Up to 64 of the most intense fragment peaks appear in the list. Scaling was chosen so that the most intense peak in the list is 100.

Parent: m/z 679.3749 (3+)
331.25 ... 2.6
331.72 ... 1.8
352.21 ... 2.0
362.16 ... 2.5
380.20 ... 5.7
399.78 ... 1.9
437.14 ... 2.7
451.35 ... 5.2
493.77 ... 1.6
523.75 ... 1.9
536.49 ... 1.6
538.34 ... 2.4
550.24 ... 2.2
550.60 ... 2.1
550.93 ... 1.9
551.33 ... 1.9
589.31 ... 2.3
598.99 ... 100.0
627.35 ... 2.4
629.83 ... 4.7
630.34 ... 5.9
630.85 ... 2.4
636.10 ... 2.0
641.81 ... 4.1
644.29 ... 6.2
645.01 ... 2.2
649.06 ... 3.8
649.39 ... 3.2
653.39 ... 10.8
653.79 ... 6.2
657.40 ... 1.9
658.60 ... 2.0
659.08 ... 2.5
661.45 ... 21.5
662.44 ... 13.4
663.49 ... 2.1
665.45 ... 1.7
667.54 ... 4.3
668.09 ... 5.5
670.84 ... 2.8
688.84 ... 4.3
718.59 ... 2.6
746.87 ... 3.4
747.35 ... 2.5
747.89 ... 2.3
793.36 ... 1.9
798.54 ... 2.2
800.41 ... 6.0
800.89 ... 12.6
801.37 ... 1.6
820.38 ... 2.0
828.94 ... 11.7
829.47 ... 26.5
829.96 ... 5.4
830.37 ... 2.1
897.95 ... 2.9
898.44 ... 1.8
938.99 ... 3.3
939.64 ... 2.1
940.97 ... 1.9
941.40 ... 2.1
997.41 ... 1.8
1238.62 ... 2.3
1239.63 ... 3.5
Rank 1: IEHGPEDLVTFHPIK[TMTpro] (99%)
Modifications: a TMTpro tag on K15
Monoisotopic mass: 2035.1063 Da
Explained intensity: 48%
Bond coverage: 7 of 14
Stretches of unproven order: I1-E2, P5-D7, L8-F11, P13-I14
Explained peaks: 352.21 -> a3; 362.16 -> b3-H2O; 380.20 -> b3; 437.14 -> b4; 451.35 -> y1; 598.99 -> y13(3+); 629.83 -> y8(2+); 661.45 -> y3; 798.54 -> y4; 800.89 -> y11(2+); 828.94 -> y12(2+); 1238.62 -> b11

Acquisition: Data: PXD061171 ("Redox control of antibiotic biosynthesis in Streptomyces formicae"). Source organism: Streptomyces formicae. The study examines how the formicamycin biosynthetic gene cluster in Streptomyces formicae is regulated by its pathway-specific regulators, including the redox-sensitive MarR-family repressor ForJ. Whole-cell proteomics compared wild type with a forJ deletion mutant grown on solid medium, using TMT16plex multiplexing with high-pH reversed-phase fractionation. Conditions of this sample: material: whole-cell biomass; medium: SFM agar; time: 5 days growth. Proteolysis was carried out with trypsin. These are CID spectra acquired on Orbitrap Eclipse. Low-resolution MS/MS; allow 0.5 m/z on fragment masses.